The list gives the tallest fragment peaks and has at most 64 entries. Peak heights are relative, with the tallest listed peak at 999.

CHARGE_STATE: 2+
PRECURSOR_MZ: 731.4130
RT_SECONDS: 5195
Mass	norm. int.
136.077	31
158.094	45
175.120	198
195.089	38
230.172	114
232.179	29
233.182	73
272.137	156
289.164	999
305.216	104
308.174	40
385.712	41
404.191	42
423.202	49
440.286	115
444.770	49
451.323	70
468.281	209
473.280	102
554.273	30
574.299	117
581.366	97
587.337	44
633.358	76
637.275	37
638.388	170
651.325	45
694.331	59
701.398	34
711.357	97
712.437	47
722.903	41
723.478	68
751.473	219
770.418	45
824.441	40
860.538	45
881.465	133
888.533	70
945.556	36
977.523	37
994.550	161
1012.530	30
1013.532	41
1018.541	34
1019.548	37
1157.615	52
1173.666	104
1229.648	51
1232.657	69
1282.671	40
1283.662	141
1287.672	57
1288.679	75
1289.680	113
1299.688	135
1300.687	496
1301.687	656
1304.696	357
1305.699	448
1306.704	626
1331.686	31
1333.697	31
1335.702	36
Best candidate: [TMTpro]-YLGLHGLDNR (very strong, 99%)
Modified residues: a TMTpro tag on the N-terminus; Theoretical neutral mass: 1460.8061 Da; Precursor mass error: +3.7 ppm; Matched intensity: 47%; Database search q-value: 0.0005; Organism: Mus musculus; Measured neutral mass: 1460.811 Da; Stretches of unproven order: none
Ions assigned: {"175.120": "y1", "289.164": "y2", "404.191": "y3", "574.299": "y5", "711.357": "y6", "824.441": "y7", "881.465": "y8", "994.550": "y9", "468.281": "b1", "581.366": "b2", "638.388": "b3", "751.473": "b4", "888.533": "b5", "444.770": "b5++", "945.556": "b6", "473.280": "b6++", "1173.666": "b8", "587.337": "b8++", "158.094": "y1-NH3", "272.137": "y2-NH3", "694.331": "y6-NH3", "977.523": "y9-NH3", "440.286": "a1", "723.478": "a4", "860.538": "a5", "722.903": "p-NH3++", "195.089": "internal HG", "308.174": "internal GLH", "423.202": "internal HGLD", "136.077": "imm(Y)", "305.216": "tag ion"}

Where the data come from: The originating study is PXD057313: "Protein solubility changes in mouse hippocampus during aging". Sample source (organism): Mus musculus. The sample: run type: fraction series; material: hippocampus; fraction: 9. Enzymatic digestion was performed using trypsin. Recorded with HCD fragmentation (instrument: Orbitrap Exploris 480).